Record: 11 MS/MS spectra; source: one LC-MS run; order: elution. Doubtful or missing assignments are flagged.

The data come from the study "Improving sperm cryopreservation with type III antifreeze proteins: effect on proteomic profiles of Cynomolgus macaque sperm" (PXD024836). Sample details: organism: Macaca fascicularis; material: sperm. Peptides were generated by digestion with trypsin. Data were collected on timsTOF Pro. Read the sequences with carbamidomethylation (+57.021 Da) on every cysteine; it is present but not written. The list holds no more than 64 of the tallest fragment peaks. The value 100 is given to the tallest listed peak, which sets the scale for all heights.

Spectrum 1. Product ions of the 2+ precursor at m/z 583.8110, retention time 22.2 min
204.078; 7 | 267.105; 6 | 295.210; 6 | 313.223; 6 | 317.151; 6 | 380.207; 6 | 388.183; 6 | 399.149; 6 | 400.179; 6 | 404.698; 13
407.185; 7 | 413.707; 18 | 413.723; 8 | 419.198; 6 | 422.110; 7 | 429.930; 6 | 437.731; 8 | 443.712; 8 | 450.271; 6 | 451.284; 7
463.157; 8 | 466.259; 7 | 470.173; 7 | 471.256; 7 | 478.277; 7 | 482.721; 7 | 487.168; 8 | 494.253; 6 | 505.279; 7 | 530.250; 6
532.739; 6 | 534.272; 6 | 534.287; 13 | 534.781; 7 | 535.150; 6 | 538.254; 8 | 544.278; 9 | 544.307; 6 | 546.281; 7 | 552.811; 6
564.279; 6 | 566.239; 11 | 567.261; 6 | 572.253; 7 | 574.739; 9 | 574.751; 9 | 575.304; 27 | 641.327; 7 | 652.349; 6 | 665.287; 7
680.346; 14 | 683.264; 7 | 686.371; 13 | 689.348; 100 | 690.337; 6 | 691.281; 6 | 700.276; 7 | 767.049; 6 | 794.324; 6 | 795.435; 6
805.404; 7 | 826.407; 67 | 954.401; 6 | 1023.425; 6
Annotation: y5 at 575.304; y6 at 689.348; y7 at 826.407; y7++ at 413.707; y10++ at 534.287; b5 at 478.277; y7-H2O++ at 404.698; b8-NH3++ at 388.183
Putative peptide: VGAIHNAESLR
Confidence: likely

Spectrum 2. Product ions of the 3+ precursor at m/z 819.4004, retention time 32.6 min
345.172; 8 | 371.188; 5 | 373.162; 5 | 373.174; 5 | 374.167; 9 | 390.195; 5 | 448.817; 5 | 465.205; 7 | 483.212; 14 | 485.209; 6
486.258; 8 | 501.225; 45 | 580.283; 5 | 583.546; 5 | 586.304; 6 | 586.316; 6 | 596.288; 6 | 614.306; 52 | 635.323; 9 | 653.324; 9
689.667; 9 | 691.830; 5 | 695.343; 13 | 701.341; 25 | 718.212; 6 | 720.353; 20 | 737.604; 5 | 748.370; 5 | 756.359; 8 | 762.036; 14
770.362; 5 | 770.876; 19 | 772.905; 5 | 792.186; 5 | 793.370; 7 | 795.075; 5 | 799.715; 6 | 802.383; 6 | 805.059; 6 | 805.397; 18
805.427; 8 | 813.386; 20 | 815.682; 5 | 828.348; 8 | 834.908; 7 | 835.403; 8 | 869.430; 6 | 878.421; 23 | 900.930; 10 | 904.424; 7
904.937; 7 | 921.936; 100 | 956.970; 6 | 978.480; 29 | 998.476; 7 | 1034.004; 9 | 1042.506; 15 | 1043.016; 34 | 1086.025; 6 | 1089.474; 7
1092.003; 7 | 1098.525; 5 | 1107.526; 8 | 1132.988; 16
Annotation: no assignments
Putative peptide: unassigned

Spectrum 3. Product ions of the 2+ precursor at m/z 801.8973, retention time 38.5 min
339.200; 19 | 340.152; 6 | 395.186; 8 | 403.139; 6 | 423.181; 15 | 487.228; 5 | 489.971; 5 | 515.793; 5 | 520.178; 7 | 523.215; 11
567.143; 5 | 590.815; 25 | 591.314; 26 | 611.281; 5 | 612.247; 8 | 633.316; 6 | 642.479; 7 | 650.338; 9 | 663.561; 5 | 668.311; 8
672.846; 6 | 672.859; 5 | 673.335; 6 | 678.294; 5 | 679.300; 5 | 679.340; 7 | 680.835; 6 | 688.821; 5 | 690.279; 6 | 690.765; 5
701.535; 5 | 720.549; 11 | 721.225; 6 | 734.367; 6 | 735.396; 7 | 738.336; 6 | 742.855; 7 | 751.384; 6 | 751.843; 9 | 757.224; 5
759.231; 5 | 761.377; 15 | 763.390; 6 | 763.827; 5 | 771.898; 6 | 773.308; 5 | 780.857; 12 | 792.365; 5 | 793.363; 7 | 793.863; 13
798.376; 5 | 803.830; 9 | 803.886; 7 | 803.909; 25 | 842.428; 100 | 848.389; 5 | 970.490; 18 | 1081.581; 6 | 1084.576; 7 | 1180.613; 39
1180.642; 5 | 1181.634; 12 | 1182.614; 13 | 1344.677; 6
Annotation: y7 at 842.428; y8 at 970.490; y10 at 1180.642; y10++ at 590.815; y13++ at 751.384; b4 at 423.181; b6 at 633.316; b7 at 761.377; y13-NH3++ at 742.855; a4 at 395.186; internal PLQ at 339.200; y10++ iso1 at 591.314
Putative peptide: TSAYPLQPEDVNLR
Confidence: possible

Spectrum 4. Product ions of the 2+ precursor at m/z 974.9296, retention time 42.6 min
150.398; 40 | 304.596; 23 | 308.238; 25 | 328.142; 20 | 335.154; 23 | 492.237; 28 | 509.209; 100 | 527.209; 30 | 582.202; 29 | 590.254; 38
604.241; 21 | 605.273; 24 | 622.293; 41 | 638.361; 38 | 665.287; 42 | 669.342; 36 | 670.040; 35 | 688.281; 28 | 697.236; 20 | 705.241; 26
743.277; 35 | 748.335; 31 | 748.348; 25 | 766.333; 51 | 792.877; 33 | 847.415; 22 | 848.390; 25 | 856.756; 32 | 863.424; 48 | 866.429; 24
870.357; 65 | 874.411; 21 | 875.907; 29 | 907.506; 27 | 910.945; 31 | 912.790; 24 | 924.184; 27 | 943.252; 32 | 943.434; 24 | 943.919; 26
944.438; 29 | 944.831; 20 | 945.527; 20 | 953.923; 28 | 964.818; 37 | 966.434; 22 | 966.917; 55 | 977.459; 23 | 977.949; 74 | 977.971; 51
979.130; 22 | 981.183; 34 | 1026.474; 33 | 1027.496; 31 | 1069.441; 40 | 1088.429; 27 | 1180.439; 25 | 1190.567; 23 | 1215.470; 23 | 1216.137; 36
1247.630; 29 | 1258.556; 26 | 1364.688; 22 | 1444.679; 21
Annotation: y2 at 335.154; y4 at 509.209; y5 at 622.293; y7 at 863.424; y5-NH3 at 605.273; b6-NH3 at 743.277; precursor-NH3++ at 966.434
Putative peptide: PLCM(ox)NQYYQILSSCR
Confidence: possible

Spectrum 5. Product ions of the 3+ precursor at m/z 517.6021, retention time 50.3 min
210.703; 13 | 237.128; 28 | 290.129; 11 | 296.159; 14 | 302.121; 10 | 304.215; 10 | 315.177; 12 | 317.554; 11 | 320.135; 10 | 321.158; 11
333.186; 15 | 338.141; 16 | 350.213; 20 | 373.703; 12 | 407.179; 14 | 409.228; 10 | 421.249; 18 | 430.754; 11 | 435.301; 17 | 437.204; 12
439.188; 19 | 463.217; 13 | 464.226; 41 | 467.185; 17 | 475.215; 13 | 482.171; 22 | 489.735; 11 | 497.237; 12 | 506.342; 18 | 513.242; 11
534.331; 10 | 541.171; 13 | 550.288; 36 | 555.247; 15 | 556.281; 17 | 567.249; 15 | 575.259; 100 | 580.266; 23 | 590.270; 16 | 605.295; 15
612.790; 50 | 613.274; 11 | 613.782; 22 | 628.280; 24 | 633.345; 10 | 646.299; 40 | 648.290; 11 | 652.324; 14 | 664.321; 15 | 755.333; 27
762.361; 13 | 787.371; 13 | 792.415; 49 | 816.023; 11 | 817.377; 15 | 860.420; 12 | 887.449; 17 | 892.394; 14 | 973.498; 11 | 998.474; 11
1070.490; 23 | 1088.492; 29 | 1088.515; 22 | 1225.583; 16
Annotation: y2 at 333.186; y3 at 464.226; y4 at 575.259; y5 at 646.299; y9 at 1088.515; y10 at 1225.583; y10++ at 613.274; b5 at 534.331; b7 at 792.415; y2-H2O at 315.177; y9-H2O at 1070.490; a5 at 506.342; internal LAQ(-nh3) at 296.159; internal HAE at 338.141; internal IVH at 350.213; internal IVHA at 421.249; internal HAEE at 467.185
Putative peptide: LIVHAEELAQ(-nh3)MWK
Confidence: likely

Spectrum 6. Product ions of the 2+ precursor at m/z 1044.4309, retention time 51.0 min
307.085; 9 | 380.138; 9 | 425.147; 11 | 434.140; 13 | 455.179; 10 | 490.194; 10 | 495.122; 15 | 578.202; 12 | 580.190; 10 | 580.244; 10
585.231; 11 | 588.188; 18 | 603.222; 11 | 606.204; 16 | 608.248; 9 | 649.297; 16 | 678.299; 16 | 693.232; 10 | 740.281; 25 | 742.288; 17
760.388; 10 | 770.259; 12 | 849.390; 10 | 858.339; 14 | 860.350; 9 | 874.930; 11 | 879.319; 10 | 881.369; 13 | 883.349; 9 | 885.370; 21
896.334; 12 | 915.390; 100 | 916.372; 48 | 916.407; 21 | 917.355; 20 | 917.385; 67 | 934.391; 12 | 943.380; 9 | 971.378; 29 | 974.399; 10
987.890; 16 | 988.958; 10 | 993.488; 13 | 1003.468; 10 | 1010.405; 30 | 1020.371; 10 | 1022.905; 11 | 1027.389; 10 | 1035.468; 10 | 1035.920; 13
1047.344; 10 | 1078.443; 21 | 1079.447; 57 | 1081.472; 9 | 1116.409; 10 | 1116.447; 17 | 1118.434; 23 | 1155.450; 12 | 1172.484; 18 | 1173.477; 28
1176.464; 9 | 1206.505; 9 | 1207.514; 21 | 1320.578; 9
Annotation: y7 at 916.372; y8 at 1079.447; y9 at 1207.514; y10 at 1320.578; y15++ at 987.890; b4 at 490.194; b7 at 881.369; b9 at 1172.484; b9-NH3 at 1155.450; precursor-NH3++ at 1035.920
Putative peptide: ICDTDYIQYPN(deam)YCSFK
Confidence: possible
Next best: ICDTDYIQ(deam)YPNYCSFK - possible

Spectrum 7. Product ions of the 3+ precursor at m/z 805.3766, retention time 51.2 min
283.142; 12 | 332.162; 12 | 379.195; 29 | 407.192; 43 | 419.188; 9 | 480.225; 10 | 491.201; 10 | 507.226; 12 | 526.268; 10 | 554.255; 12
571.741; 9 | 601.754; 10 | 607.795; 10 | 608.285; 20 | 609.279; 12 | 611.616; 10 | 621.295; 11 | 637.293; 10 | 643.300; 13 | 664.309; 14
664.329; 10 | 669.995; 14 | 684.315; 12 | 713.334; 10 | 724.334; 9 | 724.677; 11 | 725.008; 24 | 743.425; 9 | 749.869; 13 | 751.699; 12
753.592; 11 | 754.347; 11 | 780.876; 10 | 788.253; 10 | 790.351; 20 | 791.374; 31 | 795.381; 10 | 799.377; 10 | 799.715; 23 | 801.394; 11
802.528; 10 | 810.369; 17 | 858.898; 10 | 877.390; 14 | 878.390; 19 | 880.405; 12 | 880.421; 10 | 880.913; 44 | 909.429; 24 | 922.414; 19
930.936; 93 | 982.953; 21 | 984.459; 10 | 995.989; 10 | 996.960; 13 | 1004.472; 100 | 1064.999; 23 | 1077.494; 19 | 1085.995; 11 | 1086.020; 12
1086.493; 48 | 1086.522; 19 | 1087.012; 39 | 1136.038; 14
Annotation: y4 at 507.226; y6 at 790.351; y7 at 877.390; y9 at 1077.494; y10++ at 607.795; y11++ at 664.329; y12++ at 749.869; y14++ at 880.421; y15++ at 930.936; y16++ at 1004.472; y17++ at 1086.020; y17+++ at 724.334; b4 at 407.192; b5 at 554.255; y15-NH3++ at 922.414; b6-H2O at 637.293; a4 at 379.195; precursor-H2O+++ at 799.377; precursor-NH3+++ at 799.715; y17++ iso1 at 1086.522
Putative peptide: GSVYFTCTK(carb)IHSLSPWCATR
Confidence: probable
Modified residues: carbamylation on K9 | Precursor mass error: -9.4 ppm | Order not fixed by the main ion series: G1-V3, C7-T8, S12-L13, P15-W16, C17-R20

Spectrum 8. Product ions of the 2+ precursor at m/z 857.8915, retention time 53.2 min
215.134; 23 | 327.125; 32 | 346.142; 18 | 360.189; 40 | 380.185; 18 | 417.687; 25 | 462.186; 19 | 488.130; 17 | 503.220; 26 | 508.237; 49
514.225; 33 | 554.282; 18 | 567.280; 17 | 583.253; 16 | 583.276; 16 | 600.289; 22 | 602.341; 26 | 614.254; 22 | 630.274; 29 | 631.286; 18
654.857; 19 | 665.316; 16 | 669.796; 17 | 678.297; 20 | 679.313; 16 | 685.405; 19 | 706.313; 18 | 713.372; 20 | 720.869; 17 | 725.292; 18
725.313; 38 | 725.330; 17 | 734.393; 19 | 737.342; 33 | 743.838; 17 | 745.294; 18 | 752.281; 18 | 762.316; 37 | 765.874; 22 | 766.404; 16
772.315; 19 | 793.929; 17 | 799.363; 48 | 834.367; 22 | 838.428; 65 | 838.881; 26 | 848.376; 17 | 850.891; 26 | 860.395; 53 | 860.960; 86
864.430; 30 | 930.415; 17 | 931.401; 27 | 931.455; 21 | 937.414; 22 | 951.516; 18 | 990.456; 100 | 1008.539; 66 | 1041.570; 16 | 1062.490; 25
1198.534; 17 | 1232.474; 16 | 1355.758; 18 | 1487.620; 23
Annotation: y3 at 360.189; y8 at 990.456; b3 at 346.142; b7 at 725.330
Putative peptide: VMDPNPAPNQYQMPL
Confidence: unlikely

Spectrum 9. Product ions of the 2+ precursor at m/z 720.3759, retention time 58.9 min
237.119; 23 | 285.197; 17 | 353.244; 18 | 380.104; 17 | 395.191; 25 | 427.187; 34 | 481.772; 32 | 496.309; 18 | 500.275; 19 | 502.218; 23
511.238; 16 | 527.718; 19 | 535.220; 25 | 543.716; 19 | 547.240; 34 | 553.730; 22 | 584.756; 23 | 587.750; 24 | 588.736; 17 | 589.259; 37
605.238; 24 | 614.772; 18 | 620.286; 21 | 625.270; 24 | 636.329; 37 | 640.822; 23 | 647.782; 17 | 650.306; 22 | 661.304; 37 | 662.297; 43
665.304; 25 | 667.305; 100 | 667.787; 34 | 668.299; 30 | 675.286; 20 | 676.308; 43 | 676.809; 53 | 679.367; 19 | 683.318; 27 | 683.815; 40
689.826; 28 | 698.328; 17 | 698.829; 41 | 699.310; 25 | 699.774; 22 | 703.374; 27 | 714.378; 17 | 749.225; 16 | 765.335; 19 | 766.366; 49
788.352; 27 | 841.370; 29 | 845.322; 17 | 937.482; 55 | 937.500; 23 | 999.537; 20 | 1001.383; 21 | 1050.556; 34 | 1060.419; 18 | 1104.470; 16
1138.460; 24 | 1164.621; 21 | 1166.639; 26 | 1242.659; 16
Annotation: y8 at 937.500; y10 at 1164.621; b8 at 937.482
Putative peptide: FQNLFSLSQLDK
Confidence: unlikely

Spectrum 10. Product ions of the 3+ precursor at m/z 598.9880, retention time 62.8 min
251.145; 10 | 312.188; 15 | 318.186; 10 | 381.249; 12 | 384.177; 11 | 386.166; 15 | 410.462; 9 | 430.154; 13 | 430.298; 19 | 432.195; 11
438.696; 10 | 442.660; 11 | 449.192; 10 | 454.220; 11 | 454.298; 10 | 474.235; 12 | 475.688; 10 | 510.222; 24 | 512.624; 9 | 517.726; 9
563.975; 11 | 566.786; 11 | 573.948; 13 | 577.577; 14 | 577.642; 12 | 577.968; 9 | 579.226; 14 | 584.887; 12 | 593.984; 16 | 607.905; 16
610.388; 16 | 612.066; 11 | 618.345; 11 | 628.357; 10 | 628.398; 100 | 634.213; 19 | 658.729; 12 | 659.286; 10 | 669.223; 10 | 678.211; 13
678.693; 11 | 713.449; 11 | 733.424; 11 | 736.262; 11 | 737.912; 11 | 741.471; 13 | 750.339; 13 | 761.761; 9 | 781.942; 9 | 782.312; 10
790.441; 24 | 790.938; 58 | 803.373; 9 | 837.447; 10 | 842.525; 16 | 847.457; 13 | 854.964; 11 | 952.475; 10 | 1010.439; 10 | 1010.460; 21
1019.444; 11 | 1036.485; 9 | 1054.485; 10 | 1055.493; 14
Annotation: y4 at 430.298; y6 at 628.398; y8 at 842.525; y14++ at 790.441; b9 at 1054.485; y6-H2O at 610.388; y11-NH3++ at 618.345; b7-NH3 at 750.339; b9-H2O at 1036.485; internal TIP at 312.188
Putative peptide: SQDVLHSWTIPTLGLK
Confidence: probable
Modified residues: none | Precursor mass error: -14.1 ppm | Order not fixed by the main ion series: S1-Q2, D3-W8, P11-T12, L13-K16

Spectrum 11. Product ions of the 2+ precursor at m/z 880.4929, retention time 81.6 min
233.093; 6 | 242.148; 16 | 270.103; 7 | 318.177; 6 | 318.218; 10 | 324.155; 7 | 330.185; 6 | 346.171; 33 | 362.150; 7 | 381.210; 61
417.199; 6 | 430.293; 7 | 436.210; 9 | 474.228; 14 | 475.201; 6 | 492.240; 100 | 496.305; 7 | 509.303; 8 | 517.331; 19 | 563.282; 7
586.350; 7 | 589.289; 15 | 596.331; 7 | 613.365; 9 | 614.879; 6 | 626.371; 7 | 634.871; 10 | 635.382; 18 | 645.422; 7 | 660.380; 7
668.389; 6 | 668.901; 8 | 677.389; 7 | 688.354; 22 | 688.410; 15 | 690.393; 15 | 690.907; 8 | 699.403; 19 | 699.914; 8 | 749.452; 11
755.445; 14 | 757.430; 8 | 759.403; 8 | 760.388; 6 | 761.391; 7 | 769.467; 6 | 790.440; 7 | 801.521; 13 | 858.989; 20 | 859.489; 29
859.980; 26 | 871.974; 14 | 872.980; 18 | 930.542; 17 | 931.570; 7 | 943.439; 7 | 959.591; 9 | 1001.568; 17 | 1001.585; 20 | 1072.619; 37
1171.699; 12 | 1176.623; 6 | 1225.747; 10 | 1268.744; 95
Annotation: no assignments
Putative peptide: no confident match